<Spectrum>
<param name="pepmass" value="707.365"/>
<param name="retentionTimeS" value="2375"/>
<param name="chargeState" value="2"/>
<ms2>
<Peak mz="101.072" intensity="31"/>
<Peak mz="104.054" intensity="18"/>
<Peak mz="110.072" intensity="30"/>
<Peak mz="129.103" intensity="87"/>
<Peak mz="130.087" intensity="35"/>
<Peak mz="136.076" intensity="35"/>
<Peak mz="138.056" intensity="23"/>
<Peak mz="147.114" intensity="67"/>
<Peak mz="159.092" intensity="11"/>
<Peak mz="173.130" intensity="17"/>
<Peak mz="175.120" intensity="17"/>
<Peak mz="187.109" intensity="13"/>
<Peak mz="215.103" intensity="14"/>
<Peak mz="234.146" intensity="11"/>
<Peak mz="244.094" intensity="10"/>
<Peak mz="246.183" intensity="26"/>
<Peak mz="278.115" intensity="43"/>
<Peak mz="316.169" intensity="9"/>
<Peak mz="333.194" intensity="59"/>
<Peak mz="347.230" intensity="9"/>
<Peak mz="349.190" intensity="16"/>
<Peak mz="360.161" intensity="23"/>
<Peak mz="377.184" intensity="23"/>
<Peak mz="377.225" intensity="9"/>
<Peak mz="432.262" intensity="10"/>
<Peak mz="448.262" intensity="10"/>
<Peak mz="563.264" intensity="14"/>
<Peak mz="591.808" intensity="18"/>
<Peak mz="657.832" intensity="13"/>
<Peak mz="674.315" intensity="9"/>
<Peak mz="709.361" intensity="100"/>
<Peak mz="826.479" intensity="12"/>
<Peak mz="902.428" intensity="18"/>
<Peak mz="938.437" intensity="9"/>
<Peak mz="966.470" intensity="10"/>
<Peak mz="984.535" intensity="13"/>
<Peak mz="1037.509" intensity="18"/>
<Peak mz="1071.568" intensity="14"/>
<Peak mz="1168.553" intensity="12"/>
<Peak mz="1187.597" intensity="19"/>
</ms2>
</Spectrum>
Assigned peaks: y1 = 147.114, y2 = 246.183, y3 = 377.225, y4 = 448.262, y9 = 984.535, y10 = 1071.568, y12²⁺ = 657.832, b2 = 215.103, b9 = 966.470, b10 = 1037.509, b11 = 1168.553, y1-H2O = 129.103, y1-NH3 = 130.087, y11-NH3²⁺ = 591.808, a2 = 187.109, internal LAM = 316.169, imm(Q) = 101.072, imm(M) = 104.054, imm(H) = 110.072
First choice: VDQSSAHQLAMVK (0.99)
Modifications: none
Calculated monoisotopic mass: 1412.7082 Da
Bonds covered: 8 of 12
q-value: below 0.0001
Protein match: Large ribosomal subunit protein uL30m (MRPL33, A0A1D8PJ23)
Location: 45-57
Organism: Candida albicans
Residues whose order the peaks leave open: S5-L9

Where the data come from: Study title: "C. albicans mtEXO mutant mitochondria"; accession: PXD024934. This one is from Candida albicans. The sample: material: isolated mitochondria; extract: FASP trypsin digest. For digestion, trypsin was used. Mass spectrometer: LTQ Orbitrap Elite. Fragmentation method: HCD.